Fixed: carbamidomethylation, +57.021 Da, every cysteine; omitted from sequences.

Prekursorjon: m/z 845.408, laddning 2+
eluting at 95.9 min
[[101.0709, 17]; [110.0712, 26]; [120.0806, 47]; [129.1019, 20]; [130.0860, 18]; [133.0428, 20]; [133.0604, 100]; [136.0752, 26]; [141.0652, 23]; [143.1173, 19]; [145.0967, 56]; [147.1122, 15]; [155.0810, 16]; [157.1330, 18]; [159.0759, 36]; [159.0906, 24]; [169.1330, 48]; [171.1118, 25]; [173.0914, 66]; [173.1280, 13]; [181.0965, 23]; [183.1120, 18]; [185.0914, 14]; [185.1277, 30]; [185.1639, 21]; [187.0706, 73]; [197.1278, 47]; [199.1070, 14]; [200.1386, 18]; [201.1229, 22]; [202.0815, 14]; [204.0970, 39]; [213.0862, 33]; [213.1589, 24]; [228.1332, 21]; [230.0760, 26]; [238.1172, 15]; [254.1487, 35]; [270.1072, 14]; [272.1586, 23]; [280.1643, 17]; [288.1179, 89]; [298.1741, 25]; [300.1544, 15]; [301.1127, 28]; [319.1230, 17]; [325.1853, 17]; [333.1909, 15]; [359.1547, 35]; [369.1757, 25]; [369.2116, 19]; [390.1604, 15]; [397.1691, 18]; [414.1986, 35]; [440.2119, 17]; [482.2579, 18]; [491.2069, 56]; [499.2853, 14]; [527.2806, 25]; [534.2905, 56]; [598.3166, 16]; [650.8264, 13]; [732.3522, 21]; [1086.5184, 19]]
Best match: LADNIACTVAGITADAN - firm
Formula: C69H116N20O27S; Calculated monoisotopic mass: 1688.8039 Da; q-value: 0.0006; Peptide ends: one end was not made by the enzyme; Residues the ladder does not order: L1-A2, C7-V9, A10-G11
Peak identities:
133.0428  imm. C(cam)
133.0604  y1
157.1330  a2
185.1277  b2
187.0706  y2-NH3
204.0970  y2
228.1332  VAG internal
270.1072  TAD-H2O internal
272.1586  a3
288.1179  TAD internal
300.1544  b3
301.1127  y3-H2O
319.1230  y3
359.1547  TADA internal
390.1604  y4
397.1691  b4-NH3
414.1986  b4
491.2069  y5
499.2853  a5
527.2806  b5
598.3166  b6
732.3522  y8
1086.5184  b11

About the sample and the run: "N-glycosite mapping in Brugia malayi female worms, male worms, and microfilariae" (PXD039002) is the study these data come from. The sample was taken from Brugia malayi. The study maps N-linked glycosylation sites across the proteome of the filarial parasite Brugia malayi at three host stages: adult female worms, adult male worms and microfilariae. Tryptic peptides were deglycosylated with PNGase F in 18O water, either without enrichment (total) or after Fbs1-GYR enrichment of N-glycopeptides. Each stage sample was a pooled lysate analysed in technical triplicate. Sample details: material: microfilariae; time: microfilariae; treatment: PNGase F deglycosylation in 18O water; extract: total tryptic peptides (no enrichment). Digested with trypsin. MS2 spectra: HCD, acquired on Q Exactive.